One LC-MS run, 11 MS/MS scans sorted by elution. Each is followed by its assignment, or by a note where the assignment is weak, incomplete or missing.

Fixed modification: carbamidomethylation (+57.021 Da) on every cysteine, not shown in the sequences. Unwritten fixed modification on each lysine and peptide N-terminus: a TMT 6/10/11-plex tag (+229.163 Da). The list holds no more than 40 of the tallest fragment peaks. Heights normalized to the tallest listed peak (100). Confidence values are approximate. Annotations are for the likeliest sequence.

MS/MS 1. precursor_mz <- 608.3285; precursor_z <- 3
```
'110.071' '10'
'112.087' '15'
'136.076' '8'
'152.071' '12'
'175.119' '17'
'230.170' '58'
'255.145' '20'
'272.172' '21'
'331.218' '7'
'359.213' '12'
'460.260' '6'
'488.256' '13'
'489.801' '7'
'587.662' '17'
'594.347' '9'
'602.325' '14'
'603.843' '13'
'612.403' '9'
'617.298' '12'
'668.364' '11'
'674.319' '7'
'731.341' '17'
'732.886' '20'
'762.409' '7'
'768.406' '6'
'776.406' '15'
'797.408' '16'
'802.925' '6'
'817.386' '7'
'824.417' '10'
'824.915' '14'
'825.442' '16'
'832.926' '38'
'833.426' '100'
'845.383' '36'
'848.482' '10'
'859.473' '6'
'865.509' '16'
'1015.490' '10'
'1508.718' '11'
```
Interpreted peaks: nothing assigned
Candidates: unidentified
Measured neutral mass: 1821.964 Da

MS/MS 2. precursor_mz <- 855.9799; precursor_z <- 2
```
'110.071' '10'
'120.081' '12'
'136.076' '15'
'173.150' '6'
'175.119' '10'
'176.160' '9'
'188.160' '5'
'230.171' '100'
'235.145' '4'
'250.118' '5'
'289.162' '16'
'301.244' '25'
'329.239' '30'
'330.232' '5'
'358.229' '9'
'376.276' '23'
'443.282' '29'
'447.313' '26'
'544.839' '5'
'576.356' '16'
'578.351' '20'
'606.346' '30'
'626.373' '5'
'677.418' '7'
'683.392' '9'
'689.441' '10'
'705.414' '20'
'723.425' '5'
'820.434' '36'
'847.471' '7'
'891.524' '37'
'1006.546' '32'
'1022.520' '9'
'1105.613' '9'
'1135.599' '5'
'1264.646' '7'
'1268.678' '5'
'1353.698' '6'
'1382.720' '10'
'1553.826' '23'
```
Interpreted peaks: 136.076 Imm-Y | 230.171 cleaved tag | 301.244 a1 | 329.239 b1 | 376.276 y1 | 443.282 b2 | 447.313 y2 | 576.356 y3 | 578.351 a3 | 606.346 b3 | 677.418 a4 | 689.441 y4 | 705.414 b4 | 820.434 b5 | 847.471 p-NH3++ | 891.524 y6 | 1006.546 y7 | 1022.520 b7 | 1105.613 y8 | 1135.599 b8 | 1264.646 b9 | 1268.678 y9 | 1382.720 y10
Candidates: {"VNYVN[Deamidated]AMIEAK": "confident, 99%"}
Modified residues: deamidation on N5
Monoisotopic mass: 1709.9428 Da
Precursor mass error: +1.4 ppm
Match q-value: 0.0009
Protein: D-3-phosphoglycerate dehydrogenase (Synpcc7942_1501, Q31N38)
Position in protein: 400-410
Measured neutral mass: 1709.945 Da

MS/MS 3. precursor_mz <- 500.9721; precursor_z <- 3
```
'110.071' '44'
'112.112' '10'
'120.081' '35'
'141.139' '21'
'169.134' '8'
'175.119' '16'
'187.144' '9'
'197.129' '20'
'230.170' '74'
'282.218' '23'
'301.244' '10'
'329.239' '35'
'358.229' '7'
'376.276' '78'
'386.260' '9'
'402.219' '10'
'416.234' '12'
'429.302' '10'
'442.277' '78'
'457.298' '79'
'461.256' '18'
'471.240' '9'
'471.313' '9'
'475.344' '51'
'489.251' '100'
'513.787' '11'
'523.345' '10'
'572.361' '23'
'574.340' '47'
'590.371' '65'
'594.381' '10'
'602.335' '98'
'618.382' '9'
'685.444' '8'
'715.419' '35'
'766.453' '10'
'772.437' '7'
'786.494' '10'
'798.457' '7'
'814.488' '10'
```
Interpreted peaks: 230.170 cleaved tag | 376.276 y1 | 402.219 b2 | 461.256 a3 | 471.240 b3-H2O | 475.344 y2 | 489.251 b3 | 572.361 y3 | 574.340 a4 | 602.335 b4 | 685.444 y4 | 715.419 b5 | 786.494 y5 | 798.457 b6-H2O
Candidates: {"DGSILTLD[Dehydrated]VK": "tentative, 45%", "DGSILT[Dehydrated]LDVK": "tentative, 40%"}
Positional isomers that this scan does not fully resolve.
Protein: Pyruvate kinase (Synpcc7942_0098, Q31S39)
Position in protein: 565-574
Measured neutral mass: 1499.894 Da

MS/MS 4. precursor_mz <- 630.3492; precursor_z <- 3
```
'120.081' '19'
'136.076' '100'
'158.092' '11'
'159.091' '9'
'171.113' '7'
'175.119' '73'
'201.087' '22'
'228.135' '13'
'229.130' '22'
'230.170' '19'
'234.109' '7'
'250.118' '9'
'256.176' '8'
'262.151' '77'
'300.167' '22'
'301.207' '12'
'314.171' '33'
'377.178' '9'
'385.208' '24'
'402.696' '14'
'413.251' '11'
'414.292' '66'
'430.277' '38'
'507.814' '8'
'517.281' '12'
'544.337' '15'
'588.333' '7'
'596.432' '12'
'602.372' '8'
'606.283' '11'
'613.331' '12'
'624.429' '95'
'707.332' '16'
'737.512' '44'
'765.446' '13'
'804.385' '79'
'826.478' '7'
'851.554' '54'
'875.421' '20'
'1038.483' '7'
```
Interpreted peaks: 136.076 Imm-Y | 158.092 y1-NH3 | 175.119 y1 | 228.135 int LN | 230.170 cleaved tag | 262.151 y2 | 301.207 b1 | 377.178 y3 | 402.696 y7++ | 414.292 b2 | 596.432 a4 | 606.283 y5 | 624.429 b4 | 707.332 y6 | 737.512 b5 | 804.385 y7 | 851.554 b6 | 875.421 y8 | 1038.483 y9
Candidates: {"ALPLLNYAPTTQN[Deamidated]SR": "confident, 98%"}
Modified residues: deamidation on N13
Monoisotopic mass: 1888.0257 Da
Precursor mass error: +0.0 ppm
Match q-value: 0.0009
Protein: Phycobilisome rod-core linker polypeptide (Synpcc7942_2030, Q31LK9)
Position in protein: 2-16
Measured neutral mass: 1888.026 Da

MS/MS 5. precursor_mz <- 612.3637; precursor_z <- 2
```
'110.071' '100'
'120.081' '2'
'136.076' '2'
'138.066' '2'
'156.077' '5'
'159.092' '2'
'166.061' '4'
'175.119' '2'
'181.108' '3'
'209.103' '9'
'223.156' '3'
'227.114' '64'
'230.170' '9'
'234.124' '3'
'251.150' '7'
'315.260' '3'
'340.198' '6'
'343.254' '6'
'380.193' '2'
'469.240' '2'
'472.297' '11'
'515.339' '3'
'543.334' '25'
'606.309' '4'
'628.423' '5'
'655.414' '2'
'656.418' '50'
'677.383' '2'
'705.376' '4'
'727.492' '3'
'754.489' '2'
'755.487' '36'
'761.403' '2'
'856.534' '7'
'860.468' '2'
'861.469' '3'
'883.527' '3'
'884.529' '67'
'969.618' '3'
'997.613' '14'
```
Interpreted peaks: 110.071 Imm-H | 209.103 y2-H2O | 223.156 int LH-CO | 227.114 y2 | 230.170 cleaved tag | 251.150 int LH | 315.260 a1 | 340.198 y3 | 343.254 b1 | 380.193 int ELH | 469.240 y4 | 472.297 b2 | 515.339 a3 | 543.334 b3 | 628.423 a4 | 656.418 b4 | 727.492 a5 | 755.487 b5 | 856.534 a6 | 884.529 b6 | 969.618 a7 | 997.613 b7
Candidates: {"LEALVELHA": "confident, 99%"}
Modified residues: only the fixed ones
Monoisotopic mass: 1222.7124 Da
Precursor mass error: +0.3 ppm
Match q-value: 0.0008
Protein: HAD-superfamily hydrolase subfamily IA, variant 3 (Synpcc7942_1885, Q31M04)
Position in protein: 244-252
Measured neutral mass: 1222.713 Da
Specificity: one end was not made by the enzyme

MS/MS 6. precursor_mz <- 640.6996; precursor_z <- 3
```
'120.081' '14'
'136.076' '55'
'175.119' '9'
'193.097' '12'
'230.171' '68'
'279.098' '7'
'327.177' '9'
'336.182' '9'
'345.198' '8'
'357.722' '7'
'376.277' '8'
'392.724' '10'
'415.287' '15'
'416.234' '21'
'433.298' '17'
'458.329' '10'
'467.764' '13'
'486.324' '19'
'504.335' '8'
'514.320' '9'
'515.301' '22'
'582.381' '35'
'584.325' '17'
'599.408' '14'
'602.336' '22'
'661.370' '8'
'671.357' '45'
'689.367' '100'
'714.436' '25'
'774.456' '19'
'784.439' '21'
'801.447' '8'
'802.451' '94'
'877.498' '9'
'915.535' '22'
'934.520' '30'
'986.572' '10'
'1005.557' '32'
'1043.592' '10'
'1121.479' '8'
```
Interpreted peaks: nothing assigned
Candidates: unknown
Measured neutral mass: 1919.077 Da

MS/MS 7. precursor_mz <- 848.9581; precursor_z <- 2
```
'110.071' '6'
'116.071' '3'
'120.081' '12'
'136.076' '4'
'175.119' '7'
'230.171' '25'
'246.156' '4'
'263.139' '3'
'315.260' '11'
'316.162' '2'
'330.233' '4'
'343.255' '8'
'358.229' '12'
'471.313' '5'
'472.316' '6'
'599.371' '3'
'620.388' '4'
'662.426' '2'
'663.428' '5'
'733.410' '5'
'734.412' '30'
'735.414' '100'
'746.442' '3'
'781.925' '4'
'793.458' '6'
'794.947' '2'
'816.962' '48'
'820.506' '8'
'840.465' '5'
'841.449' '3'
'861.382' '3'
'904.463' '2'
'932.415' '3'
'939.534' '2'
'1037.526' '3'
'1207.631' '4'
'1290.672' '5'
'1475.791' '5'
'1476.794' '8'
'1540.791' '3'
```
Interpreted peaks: 120.081 Imm-F | 175.119 y1 | 230.171 cleaved tag | 315.260 a1 | 316.162 y3-NH3 | 343.255 b1 | 793.458 y7 | 816.962 p-CH4SO++ | 840.465 b6-CH4SO | 904.463 b6 | 939.534 b7-CH4SO | 1037.526 y9 | 1207.631 y11 | 1290.672 y12-CH4SO
Candidates: {"LM[Oxidation]AVEDVFTITGR": "fairly confident, 85%"}
Modified residues: oxidation on M2
Monoisotopic mass: 1695.9068 Da
Precursor mass error: -3.1 ppm
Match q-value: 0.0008
Protein: Elongation factor Tu (tuf, P33171)
Position in protein: 222-234
Measured neutral mass: 1695.902 Da
Specificity: one end was not made by the enzyme

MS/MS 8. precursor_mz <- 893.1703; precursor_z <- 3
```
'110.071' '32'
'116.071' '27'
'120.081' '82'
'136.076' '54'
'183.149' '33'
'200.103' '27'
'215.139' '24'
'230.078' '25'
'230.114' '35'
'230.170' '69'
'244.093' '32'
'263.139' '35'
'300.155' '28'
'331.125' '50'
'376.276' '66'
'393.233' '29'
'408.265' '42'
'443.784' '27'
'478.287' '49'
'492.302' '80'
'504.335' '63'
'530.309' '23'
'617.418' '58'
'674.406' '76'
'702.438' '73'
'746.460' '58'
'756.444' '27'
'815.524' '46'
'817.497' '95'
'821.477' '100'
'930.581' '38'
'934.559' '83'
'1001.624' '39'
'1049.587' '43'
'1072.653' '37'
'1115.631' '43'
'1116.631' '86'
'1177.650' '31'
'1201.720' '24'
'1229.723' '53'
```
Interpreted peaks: 120.081 Imm-F | 200.103 int QA | 230.114 int QT | 230.170 cleaved tag | 244.093 int N[Deamidated]Q | 376.276 y1 | 478.287 b2 | 492.302 y7-H2O++ | 504.335 y2 | 617.418 y3 | 674.406 b4 | 746.460 y4 | 817.497 y5 | 821.477 b5 | 930.581 y6 | 934.559 b6 | 1001.624 y7 | 1049.587 b7 | 1072.653 y8 | 1177.650 b8
Candidates: {"TFPVFIN[Deamidated]QTQAQAALAELQK": "confident, 98%"}
Modified residues: deamidation on N7
Monoisotopic mass: 2676.4892 Da
Precursor mass error: -0.1 ppm
Measured neutral mass: 2676.489 Da

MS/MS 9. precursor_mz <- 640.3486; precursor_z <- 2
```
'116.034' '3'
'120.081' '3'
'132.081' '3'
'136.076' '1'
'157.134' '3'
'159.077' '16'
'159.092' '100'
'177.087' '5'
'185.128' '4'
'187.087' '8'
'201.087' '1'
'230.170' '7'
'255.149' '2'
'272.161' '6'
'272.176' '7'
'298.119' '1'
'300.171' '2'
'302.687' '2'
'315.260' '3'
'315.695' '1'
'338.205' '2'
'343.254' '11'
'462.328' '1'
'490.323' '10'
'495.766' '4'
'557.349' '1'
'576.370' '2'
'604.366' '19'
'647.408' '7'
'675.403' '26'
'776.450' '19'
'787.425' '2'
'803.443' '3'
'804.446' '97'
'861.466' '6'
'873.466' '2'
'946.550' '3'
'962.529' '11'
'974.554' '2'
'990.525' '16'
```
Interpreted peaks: 120.081 Imm-F | 157.134 int LA-CO | 159.077 y2-H2O | 159.092 Imm-W | 177.087 y2 | 185.128 int LA | 201.087 int AE | 230.170 cleaved tag | 272.161 y3-H2O | 272.176 int WL-CO | 300.171 int WL | 315.260 a1 | 343.254 b1 | 462.328 a2 | 490.323 b2 | 576.370 a3 | 604.366 b3 | 647.408 a4 | 675.403 b4 | 776.450 a5 | 787.425 b5-NH3 | 804.446 b5 | 962.529 a6 | 990.525 b6
Candidates: {"LFNAEWLAS": "confident, 99%"}
Modified residues: only the fixed ones
Monoisotopic mass: 1278.6811 Da
Precursor mass error: +1.2 ppm
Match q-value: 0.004
Protein: cysteine synthase (Synpcc7942_0171, Q31RW6)
Position in protein: 354-362
Measured neutral mass: 1278.683 Da
Specificity: one end was not made by the enzyme

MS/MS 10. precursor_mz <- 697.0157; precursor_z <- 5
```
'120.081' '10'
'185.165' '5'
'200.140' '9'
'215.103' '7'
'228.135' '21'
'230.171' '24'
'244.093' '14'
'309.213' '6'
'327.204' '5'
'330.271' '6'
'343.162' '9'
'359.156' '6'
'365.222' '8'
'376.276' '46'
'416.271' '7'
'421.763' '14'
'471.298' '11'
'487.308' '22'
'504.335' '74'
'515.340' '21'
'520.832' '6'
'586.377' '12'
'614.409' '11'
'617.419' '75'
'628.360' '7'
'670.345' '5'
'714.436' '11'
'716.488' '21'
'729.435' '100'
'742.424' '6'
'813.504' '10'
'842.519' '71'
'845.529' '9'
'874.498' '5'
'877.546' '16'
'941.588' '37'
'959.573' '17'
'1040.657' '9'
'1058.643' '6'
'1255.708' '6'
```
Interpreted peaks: 200.140 int VQ-CO | 215.103 int VD | 228.135 int VQ | 230.171 cleaved tag | 244.093 int NE | 309.213 y3++ | 327.204 int VVQ | 343.162 int VNE | 359.156 int TEQ | 376.276 y1 | 416.271 b2 | 487.308 y2-NH3 | 504.335 y2 | 515.340 b3 | 586.377 int VEK | 614.409 b4 | 617.419 y3 | 670.345 int PTITEQ | 714.436 int QVEK | 716.488 y4 | 729.435 b5 | 842.519 b6 | 845.529 y5 | 877.546 b12++ | 941.588 b7 | 959.573 y6 | 1040.657 b8 | 1058.643 y7
Candidates: {"VSVVDLVVQVEKPTITEQVNEVLQK": "confident, 99%"}
Modified residues: only the fixed ones
Monoisotopic mass: 3480.0423 Da
Precursor mass error: -0.1 ppm
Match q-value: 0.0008
Measured neutral mass: 3480.042 Da
Specificity: one end was not made by the enzyme

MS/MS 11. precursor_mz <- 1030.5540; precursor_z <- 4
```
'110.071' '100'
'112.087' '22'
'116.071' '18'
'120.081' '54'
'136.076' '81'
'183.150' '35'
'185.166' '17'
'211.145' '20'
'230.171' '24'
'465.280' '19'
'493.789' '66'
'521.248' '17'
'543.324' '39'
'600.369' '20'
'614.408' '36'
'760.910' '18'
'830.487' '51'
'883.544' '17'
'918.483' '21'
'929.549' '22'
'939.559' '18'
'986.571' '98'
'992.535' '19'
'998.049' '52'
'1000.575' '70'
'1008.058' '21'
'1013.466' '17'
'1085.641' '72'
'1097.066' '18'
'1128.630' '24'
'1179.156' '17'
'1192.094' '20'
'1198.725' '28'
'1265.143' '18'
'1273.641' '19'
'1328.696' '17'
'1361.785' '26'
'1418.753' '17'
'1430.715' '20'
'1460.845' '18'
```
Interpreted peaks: 110.071 Imm-H | 112.087 Imm-R-NH3 | 136.076 Imm-Y | 230.171 cleaved tag | 614.408 b4 | 830.487 b6 | 929.549 b7 | 986.571 b8 | 1085.641 b9 | 1097.066 y21++ | 1198.725 b10 | 1273.641 y24++ | 1361.785 b11 | 1460.845 b12
Candidates: {"LSALSEVGVIYVLTHDSIGLGEDGPTH[Oxidation]QPVETIASLR": "doubtful, 10%", "LSALSEVGVIYVLTHDSIGLGEDGPTHQP[Oxidation]VETIASLR": "doubtful, 10%", "LSALSEVGVIYVLTHDSIGLGEDGP[Oxidation]THQPVETIASLR": "doubtful, 10%"}
Positional isomers that this scan does not fully resolve.
Measured neutral mass: 4118.187 Da

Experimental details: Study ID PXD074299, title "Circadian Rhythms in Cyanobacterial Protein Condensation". The sample was taken from Synechococcus elongatus PCC 7942 = FACHB-805. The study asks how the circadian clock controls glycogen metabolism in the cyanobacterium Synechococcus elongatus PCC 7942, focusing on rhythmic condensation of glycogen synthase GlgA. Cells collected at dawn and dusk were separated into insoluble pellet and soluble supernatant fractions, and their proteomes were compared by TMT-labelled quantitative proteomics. Proteolysis: trypsin. Which instrument and fragmentation? Orbitrap Fusion Lumos and HCD.